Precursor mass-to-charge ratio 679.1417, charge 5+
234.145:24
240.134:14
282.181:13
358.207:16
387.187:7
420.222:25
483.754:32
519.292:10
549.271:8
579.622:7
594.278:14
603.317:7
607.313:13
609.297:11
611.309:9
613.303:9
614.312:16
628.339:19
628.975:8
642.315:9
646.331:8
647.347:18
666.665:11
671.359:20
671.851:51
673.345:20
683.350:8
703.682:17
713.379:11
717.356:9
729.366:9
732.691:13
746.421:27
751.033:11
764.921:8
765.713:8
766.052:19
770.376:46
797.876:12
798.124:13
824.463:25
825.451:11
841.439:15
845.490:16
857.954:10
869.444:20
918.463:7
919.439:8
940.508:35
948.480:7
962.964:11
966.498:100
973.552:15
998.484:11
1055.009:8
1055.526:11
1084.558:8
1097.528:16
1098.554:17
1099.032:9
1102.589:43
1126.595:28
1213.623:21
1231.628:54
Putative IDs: {"VSLASPNRGPPGAHGTAHQVTMQMPVSTSHPNK": 0.90}
Monoisotopic mass: 3390.6674 Da | Matched intensity: 31% | Bond coverage: 10 of 32 | Observed mass: 3390.672 Da | Residues the ladder does not order: V1-R8, G9-H14, G15-Q19, V20-M22, T28-H30, P31-K33
Interpreted peaks: 282.181 -> b3-H2O, 358.207 -> y3, 483.754 -> y9²⁺, 549.271 -> y10²⁺, 609.297 -> int PVSTSH, 613.303 -> y11²⁺, 671.359 -> b14²⁺, 683.350 -> y6, 765.713 -> b23³⁺, 766.052 -> b23³⁺ isotope, 770.376 -> y7, 825.451 -> b8, 869.444 -> y8, 918.463 -> b19²⁺, 948.480 -> y9-H2O, 966.498 -> y9, 1097.528 -> y10

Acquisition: Species sampled: Mus musculus. Recorded for this sample: strain: NRAS-mutated mouse melanoma cells; material: cultured melanoma cells; medium: HAM F-12 with 10% fetal bovine serum; extract: anti-ARAF immunoprecipitation, on-bead tryptic digest. The digest was prepared with trypsin. Run on Q Exactive HF-X, fragmented with HCD.